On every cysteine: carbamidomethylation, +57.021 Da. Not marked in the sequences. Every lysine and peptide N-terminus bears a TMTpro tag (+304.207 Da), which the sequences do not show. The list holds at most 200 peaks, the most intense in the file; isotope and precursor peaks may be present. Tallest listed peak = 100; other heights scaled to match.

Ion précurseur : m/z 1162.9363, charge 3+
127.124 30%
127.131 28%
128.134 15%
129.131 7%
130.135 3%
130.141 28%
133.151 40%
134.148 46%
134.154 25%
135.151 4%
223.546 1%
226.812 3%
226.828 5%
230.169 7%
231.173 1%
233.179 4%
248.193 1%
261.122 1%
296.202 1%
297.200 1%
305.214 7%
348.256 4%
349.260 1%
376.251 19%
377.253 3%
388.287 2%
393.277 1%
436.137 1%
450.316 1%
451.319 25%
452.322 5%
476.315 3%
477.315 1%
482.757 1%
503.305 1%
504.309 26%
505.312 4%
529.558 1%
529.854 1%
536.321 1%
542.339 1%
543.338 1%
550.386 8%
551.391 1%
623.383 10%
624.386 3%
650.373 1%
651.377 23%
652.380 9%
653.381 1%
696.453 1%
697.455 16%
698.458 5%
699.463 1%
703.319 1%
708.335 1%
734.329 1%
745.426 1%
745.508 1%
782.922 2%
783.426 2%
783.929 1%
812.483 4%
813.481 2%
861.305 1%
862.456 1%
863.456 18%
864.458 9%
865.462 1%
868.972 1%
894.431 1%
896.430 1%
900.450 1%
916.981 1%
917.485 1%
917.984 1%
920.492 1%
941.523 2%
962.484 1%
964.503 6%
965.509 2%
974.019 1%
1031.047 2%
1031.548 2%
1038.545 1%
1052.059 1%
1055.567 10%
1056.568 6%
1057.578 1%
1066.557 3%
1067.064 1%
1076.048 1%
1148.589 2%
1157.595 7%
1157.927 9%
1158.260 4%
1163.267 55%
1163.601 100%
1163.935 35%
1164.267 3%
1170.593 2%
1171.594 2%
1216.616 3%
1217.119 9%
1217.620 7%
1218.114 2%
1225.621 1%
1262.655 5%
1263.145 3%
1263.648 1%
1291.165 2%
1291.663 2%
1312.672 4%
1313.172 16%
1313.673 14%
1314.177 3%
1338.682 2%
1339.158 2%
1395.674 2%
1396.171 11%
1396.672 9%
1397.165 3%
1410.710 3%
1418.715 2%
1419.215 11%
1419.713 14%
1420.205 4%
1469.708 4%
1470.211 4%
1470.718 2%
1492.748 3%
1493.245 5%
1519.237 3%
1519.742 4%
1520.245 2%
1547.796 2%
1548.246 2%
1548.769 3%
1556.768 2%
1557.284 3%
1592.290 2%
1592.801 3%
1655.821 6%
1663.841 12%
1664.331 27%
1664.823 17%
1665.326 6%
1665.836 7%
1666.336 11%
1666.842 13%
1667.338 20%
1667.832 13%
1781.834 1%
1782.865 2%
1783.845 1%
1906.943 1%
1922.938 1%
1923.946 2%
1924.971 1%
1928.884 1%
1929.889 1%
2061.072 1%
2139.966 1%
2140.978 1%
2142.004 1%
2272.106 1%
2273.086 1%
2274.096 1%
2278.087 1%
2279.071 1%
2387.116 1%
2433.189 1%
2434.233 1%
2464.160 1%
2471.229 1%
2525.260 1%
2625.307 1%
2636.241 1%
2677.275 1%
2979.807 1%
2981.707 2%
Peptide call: AQFPDTPYIARPGNINAWDNEDFVK, probability 99%
Mods: only the fixed ones; Share of listed intensity explained: 45%; Backbone bonds with an ion: 14 of 24; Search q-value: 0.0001; Measured neutral mass: 3485.787 Da
Labelled peaks: reporter ion 127.124, reporter ion 127.131, reporter ion 128.134, reporter ion 129.131, reporter ion 130.135, reporter ion 130.141, reporter ion 133.151, reporter ion 134.148, reporter ion 134.154, reporter ion 135.151, internal PY 261.122, tag ion 305.214, a1 348.256, a1 M+1 349.260, b1 376.251, b1 M+1 377.253, y1 451.319, y1 M+1 452.322, a2 476.315, a2 M+1 477.315, b2 504.309, b2 M+1 505.312, y2 550.386, y2 M+1 551.391, a3 623.383, a3 M+1 624.386, b3 651.377, b3 M+1 652.380, b3 M+2 653.381, y3 697.455, y3 M+1 698.458, y3 M+2 699.463, b11++ 782.922, b11++ M+1 783.426, b11++ M+2 783.929, y4 812.483, y4 M+1 813.481, b5 863.456, b5 M+1 864.458, b5 M+2 865.462, b14++ 916.981, b14++ M+1 917.485, b14++ M+2 917.984, y5 941.523, b6 964.503, b6 M+1 965.509, y6-NH3 1038.545, y6 1055.567, y6 M+1 1056.568, y6 M+2 1057.578, y7 1170.593, y7 M+1 1171.594, b19++ 1216.616, y20++ 1312.672, b22++ 1395.674, y22++ 1418.715, y14 1922.938

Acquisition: The sample was digested using trypsin. MS instrument: Orbitrap Fusion Lumos.